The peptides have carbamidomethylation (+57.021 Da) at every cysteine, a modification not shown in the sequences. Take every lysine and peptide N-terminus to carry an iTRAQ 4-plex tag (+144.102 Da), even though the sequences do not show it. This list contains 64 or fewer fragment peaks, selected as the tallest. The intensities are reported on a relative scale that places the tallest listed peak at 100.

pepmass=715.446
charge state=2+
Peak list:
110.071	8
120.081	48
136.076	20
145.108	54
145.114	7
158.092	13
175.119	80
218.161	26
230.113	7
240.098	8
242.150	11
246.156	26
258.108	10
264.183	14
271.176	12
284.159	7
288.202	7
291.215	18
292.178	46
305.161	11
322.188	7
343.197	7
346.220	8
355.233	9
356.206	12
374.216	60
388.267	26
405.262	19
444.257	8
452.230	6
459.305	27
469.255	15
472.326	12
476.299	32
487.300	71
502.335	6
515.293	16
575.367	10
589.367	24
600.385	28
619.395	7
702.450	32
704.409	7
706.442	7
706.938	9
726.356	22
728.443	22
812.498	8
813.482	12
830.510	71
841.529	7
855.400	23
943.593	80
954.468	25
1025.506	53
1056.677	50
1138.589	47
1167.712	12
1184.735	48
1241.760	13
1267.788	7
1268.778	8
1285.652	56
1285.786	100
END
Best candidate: TQLIQLSTLLR
Confidence: 99%
Other possibilities: none
Modified residues: only the fixed ones
Chemical formula: C61[13C]3H116N17[15N]O18
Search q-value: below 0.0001
Protein match: TBC1 domain family member 15 (Tbc1d15, Q9CXF4)
Position in protein: 480-490
Observed mass: 1428.877 Da
Residues the ladder does not order: T8-L9
Peak labels: y1+ 175.119; y2+ 288.202; y4+ 502.335; y5+ 589.367; y6+ 702.450; y7+ 830.510; y8+ 943.593; y9+ 1056.677; y10+ 1184.735; b1+ 246.156; b2+ 374.216; b3+ 487.300; b4+ 600.385; b5+ 728.443; b6+ 841.529; y1-NH3+ 158.092; y2-NH3+ 271.176; y7-H2O+ 812.498; y7-NH3+ 813.482; y10-NH3+ 1167.712; b2-H2O+ 356.206; a1+ 218.161; a2+ 346.220; a3+ 459.305; precursor-H2O++ 706.442; precursor-NH3++ 706.938; int QL 242.150; int QLI 355.233; whole tag 145.108

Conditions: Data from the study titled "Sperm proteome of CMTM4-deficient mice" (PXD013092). Taxonomy: Mus musculus. The sample: material: sperm; itraq mix: Cmtm4 knockout and wild type. Protease used: trypsin. Data acquired on Q Exactive.